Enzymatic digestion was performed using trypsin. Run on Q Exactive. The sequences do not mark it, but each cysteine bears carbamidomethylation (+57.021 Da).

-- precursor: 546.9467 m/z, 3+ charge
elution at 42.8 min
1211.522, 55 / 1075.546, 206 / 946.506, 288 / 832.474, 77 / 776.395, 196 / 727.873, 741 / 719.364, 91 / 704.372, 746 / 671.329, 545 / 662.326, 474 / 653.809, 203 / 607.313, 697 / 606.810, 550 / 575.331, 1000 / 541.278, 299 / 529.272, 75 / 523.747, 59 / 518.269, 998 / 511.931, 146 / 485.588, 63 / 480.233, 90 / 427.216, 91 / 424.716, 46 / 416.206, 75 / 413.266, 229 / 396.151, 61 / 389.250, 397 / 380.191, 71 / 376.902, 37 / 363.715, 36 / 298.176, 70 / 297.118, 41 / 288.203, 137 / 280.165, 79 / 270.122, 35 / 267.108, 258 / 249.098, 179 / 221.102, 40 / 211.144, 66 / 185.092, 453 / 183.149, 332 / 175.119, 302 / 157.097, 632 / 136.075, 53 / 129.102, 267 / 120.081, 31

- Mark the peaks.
  y1 +R	175.12
y2 +L	288.20
y3 +T	389.25
y4 +W	575.33
y5 +E	704.37
y6 +K	832.47
y7 +N	946.51
y8 +E	1075.55
y9^2+ +H	606.81
y10^2+ +E	671.33
y11^2+ +I	727.87
y12^2+ +P	776.40
b2 +SP	185.09
b3 +I	298.18
b4 +E	427.22
y8-H2O^2+	529.27
y10-H2O^2+	662.33
y11-NH3^2+	719.36
b3-H2O	280.17
b9-H2O^2+	523.75
a2	157.10
precursor-NH3^3+	541.28
int PI-CO	183.15
int PI	211.14
int EH-H2O	249.10
int EH	267.11
int IEH	380.19
int EHE	396.15
y9^2+ 13C	607.31

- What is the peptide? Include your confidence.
  SPIEHENKEWTLR
Est. probability: 99%

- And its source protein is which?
  Vitellogenin-4 (vit-4, P18947), residues 1114 to 1126.